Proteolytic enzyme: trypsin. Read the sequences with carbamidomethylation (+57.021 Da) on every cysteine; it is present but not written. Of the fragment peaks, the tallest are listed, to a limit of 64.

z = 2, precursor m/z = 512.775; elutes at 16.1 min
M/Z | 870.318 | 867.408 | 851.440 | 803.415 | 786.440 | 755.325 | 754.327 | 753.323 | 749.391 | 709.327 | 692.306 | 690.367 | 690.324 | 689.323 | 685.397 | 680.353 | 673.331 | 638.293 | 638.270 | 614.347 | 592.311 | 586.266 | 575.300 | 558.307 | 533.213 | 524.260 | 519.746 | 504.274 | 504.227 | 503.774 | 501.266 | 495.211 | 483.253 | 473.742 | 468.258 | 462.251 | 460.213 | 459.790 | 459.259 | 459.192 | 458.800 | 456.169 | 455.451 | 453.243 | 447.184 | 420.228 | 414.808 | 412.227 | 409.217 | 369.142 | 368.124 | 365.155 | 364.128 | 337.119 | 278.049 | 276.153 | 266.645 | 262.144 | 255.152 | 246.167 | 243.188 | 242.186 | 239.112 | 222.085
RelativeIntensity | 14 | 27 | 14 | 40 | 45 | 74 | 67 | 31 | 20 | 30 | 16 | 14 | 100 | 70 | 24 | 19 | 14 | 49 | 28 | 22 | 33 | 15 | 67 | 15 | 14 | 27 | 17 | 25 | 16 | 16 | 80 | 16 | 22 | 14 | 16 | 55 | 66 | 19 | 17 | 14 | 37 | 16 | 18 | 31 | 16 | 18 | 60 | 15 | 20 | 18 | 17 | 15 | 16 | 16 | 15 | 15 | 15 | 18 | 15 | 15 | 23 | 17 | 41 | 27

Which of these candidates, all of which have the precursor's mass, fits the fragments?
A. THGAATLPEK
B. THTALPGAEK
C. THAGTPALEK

Answer: B, THTALPGAEK. Matched fragment ions of the b and y series: 5 for A, 8 for B and 5 for C.

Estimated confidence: confident
Assignments:
y5 501.266
y9^2 462.251
y8 786.440
b2 239.112
y9-H2O^2 453.243
y7 685.397
y6 614.347
y5-H2O 483.253
b8 749.391
p-H2O^2 503.774
y2 276.153